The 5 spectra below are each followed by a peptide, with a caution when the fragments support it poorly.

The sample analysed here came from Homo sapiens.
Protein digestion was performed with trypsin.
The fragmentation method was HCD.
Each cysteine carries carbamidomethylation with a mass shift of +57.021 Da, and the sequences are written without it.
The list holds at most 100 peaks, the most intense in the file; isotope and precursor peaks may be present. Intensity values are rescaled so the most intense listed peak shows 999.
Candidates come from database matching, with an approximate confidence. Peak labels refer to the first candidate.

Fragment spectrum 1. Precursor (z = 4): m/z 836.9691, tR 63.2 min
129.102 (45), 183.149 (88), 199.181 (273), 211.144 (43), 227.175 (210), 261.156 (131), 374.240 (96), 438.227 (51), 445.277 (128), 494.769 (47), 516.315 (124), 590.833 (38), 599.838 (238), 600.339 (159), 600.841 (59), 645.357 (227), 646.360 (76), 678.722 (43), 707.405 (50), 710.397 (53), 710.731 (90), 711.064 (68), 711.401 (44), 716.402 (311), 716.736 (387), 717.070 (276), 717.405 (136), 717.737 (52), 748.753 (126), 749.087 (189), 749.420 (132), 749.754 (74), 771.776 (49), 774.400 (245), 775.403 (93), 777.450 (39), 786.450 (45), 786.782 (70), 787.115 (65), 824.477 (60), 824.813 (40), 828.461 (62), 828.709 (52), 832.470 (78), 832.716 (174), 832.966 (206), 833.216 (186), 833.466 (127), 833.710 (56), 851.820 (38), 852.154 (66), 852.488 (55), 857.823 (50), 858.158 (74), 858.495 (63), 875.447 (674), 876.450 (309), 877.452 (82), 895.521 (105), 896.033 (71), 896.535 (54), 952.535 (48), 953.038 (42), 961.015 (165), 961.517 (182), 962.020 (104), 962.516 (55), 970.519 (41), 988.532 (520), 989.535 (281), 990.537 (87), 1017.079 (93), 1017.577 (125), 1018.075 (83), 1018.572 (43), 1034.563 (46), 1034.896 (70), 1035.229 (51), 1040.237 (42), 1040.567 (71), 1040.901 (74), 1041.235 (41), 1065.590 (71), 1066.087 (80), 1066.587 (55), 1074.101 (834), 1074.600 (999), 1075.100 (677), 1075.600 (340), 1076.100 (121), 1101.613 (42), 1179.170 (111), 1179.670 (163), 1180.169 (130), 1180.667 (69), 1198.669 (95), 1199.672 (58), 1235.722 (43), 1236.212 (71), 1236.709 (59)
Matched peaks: 261.156: y2, 374.240: y3, 445.277: y4, 516.315: y5, 645.357: y6, 774.400: y7, 875.447: y8, 438.227: y8^2, 988.532: y9, 494.769: y9^2, 1101.613: y10, 1198.669: y11, 599.838: y11^2, 1040.237: y28^3, 227.175: b2, 1017.079: b18^2, 1074.101: b19^2, 716.402: b19^3, 748.753: b20^3, 1179.170: b21^2, 786.450: b21^3, 857.823: b23^3, 129.102: y1-H2O, 970.519: y9-H2O, 590.833: y11-H2O^2, 1065.590: b19-NH3^2, 199.181: a2, 832.470: p-H2O^4, 832.716: p-NH3^4, 183.149: internal-PL-CO, 211.144: internal-PL, 600.339: y11^2 isotope, 600.841: y11^2 2nd isotope, 646.360: y6 isotope, 716.736: b19^3 isotope, 717.070: b19^3 2nd isotope, 717.405: b19^3 3rd isotope, 749.087: b20^3 isotope, 749.420: b20^3 2nd isotope, 749.754: b20^3 3rd isotope, 775.403: y7 isotope, 786.782: b21^3 isotope, 787.115: b21^3 2nd isotope, 832.966: p-NH3^4 isotope, 833.216: p-NH3^4 2nd isotope, 833.466: p-NH3^4 3rd isotope, 858.158: b23^3 isotope, 858.495: b23^3 2nd isotope, 876.450: y8 isotope, 877.452: y8 2nd isotope, 989.535: y9 isotope, 990.537: y9 2nd isotope, 1017.577: b18^2 isotope, 1018.075: b18^2 2nd isotope, 1018.572: b18^2 3rd isotope, 1040.567: y28^3 isotope, 1040.901: y28^3 2nd isotope, 1041.235: y28^3 3rd isotope, 1066.087: b19-NH3^2 isotope, 1066.587: b19-NH3^2 2nd isotope, 1074.600: b19^2 isotope, 1075.100: b19^2 2nd isotope, 1075.600: b19^2 3rd isotope, 1179.670: b21^2 isotope, 1180.169: b21^2 2nd isotope, 1180.667: b21^2 3rd isotope, 1199.672: y11 isotope
Potential peptides:
  IITTTNLHPVKIVM(+15.99)LVNENPLLTEEAALNK (0.99)
Mass error: +1.4 ppm
Bond coverage: 12 of 29

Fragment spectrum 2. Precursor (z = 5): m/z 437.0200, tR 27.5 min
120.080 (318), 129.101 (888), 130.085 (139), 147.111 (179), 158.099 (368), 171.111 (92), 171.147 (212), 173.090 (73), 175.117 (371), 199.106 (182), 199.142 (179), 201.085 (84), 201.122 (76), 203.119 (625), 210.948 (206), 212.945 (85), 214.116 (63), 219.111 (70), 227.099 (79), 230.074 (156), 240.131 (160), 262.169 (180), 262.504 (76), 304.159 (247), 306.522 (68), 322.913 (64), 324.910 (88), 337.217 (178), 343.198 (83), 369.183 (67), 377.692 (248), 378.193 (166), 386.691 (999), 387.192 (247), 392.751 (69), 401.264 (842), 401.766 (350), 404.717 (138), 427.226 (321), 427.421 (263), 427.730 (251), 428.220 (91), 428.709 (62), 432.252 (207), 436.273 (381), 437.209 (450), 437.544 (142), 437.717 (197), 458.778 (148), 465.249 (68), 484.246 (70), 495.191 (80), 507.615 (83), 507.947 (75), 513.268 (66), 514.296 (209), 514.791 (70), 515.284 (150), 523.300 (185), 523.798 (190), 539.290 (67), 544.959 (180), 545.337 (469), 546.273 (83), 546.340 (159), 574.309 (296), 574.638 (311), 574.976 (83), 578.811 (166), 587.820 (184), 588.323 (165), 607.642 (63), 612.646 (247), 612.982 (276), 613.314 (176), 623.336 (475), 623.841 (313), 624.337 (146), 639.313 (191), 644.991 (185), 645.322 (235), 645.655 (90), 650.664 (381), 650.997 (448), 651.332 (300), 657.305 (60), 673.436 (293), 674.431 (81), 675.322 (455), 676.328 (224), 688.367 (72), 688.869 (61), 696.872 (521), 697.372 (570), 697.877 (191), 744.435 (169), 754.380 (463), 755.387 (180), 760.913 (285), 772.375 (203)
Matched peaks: 175.117: y1, 304.159: y2, 432.252: y3, 545.337: y4, 673.436: y5, 337.217: y5^2, 401.264: y6^2, 458.778: y7^2, 523.300: y8^2, 587.820: y9^2, 623.336: y10^2, 696.872: y11^2, 760.913: y12^2, 507.615: y12^3, 574.309: y14^3, 612.646: y15^3, 392.751: y6-NH3^2, 514.296: y8-H2O^2, 514.791: y8-NH3^2, 578.811: y9-H2O^2, 203.119: a2, 120.080: Imm-F, 401.766: y6^2 isotope, 507.947: y12^3 isotope, 523.798: y8^2 isotope, 546.340: y4 isotope, 588.323: y9^2 isotope, 612.982: y15^3 isotope, 613.314: y15^3 2nd isotope, 623.841: y10^2 isotope, 624.337: y10^2 2nd isotope, 697.372: y11^2 isotope, 697.877: y11^2 2nd isotope
Potential peptides:
  MVN(+0.98)DAEKFAEEDKKLKER (0.75)
  MVNDAEKFAEEDKKLKER isolated at M+1 (0.20)
Deamidation and a 13C precursor both add about 1 Da.

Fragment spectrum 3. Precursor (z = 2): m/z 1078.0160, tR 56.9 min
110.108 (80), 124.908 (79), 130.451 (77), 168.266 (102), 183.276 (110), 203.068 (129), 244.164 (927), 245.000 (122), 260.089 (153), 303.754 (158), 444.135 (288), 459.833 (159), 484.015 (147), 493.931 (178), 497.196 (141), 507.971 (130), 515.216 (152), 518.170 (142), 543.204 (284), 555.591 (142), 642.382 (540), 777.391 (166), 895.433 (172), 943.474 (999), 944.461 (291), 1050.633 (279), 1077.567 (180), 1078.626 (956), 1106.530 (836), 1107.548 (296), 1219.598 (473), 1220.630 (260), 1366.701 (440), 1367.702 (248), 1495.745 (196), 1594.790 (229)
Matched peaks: 244.164: y2, 642.382: y6, 943.474: y9, 1106.530: y10, 1219.598: y11, 1366.701: y12, 203.068: b2, 444.135: b5-H2O, 543.204: b6-H2O, 260.089: internal-SDG, 1367.702: y12 isotope
Potential peptides:
  DSDGSVVQFLYGEDGLDIPK isolated at M+1 (0.60)
  DSDGSVVQ(+0.98)FLYGEDGLDIPK (0.30)
Deamidation and a 13C precursor both add about 1 Da.

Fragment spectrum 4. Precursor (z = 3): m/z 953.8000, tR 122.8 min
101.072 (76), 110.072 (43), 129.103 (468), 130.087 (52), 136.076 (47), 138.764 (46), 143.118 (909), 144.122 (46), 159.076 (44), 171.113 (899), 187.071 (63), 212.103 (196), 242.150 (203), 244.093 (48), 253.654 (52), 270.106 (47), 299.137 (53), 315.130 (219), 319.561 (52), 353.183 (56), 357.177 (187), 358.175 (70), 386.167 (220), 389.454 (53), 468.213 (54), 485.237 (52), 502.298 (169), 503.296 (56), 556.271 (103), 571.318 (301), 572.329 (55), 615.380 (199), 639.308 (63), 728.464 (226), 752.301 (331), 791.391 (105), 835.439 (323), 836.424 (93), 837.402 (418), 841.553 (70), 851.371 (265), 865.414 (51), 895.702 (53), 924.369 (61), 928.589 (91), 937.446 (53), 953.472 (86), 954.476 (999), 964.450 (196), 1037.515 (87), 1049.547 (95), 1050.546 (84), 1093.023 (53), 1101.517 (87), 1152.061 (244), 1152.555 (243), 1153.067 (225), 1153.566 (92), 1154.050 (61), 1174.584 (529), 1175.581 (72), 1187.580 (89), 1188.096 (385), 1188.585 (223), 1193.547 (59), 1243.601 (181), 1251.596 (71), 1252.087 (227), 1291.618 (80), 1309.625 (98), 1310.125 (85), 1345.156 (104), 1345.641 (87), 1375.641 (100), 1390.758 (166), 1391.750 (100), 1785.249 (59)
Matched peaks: 502.298: y4, 615.380: y5, 728.464: y6, 841.553: y7, 928.589: y8, 1390.758: y12, 836.424: y15^2, 1037.515: y19^2, 1152.061: y21^2, 1187.580: y22^2, 1251.596: y23^2, 171.113: b2, 242.150: b3, 357.177: b4, 485.237: b5, 556.271: b6, 129.103: y1-H2O, 130.087: y1-NH3, 1093.023: y20-NH3^2, 468.213: b5-NH3, 639.308: b7-H2O, 143.118: a2, 953.472: p^3, 159.076: internal-AD-CO, 187.071: internal-AD, 244.093: internal-DQ, 315.130: internal-ADQ, 386.167: internal-ADQA, 101.072: Imm-Q, 110.072: Imm-H, 136.076: Imm-Y, 144.122: a2 isotope, 1152.555: y21^2 isotope, 1252.087: y23^2 isotope, 1391.750: y12 isotope
Potential peptides:
  AVADQATQNNSSHGSPDSYSLLLNQLK isolated at M+1 (0.35)
  AVADQATQ(+0.98)NNSSHGSPDSYSLLLNQLK (0.35)
  AVADQATQN(+0.98)NSSHGSPDSYSLLLNQLK (0.05)
  AVADQATQNN(+0.98)SSHGSPDSYSLLLNQLK (0.05)

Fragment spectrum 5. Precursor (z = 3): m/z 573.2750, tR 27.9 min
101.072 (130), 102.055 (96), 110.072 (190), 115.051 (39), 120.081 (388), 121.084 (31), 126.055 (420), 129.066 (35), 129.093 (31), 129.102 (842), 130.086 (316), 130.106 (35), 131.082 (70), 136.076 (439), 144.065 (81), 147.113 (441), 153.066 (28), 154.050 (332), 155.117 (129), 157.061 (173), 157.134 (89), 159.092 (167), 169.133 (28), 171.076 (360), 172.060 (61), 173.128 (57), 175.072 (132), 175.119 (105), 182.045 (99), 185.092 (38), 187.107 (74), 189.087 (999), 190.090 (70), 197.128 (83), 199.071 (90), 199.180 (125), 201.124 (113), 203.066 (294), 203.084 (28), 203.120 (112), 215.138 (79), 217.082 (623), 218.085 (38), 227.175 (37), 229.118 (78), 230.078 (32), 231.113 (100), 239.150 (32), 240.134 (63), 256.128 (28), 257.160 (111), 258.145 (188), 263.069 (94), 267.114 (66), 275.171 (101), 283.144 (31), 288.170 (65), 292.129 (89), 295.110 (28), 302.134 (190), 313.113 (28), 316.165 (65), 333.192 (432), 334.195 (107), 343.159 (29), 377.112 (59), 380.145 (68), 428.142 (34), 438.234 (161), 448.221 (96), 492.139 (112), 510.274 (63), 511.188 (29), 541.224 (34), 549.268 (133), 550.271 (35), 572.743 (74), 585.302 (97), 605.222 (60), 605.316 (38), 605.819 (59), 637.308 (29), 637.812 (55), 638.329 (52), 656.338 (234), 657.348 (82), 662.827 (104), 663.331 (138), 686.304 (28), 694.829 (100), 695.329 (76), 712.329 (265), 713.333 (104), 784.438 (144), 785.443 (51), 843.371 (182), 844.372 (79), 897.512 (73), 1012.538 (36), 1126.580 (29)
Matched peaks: 147.113: y1, 275.171: y2, 438.234: y3, 585.302: y4, 656.338: y5, 784.438: y6, 897.512: y7, 1012.538: y8, 1126.580: y9, 694.829: y11^2, 217.082: b2, 129.102: y1-H2O, 130.086: y1-NH3, 257.160: y2-H2O, 258.145: y2-NH3, 662.827: y11-CH4SO^2, 199.071: b2-H2O, 189.087: a2, 343.159: internal-NDI, 377.112: internal-DM(+15.99)N, 492.139: internal-DM(+15.99)ND, 510.274: internal-KAFY, 101.072: Imm-Q, 102.055: Imm-E, 120.081: Imm-F, 136.076: Imm-Y, 121.084: Imm-F isotope, 130.106: y1-H2O isotope, 190.090: a2 isotope, 218.085: b2 isotope, 657.348: y5 isotope, 663.331: y11-CH4SO^2 isotope, 695.329: y11^2 isotope, 785.443: y6 isotope
Potential peptides:
  SEIDM(+15.99)NDIKAFYQK (0.99)
Mass error: +0.2 ppm
Bond coverage: 11 of 13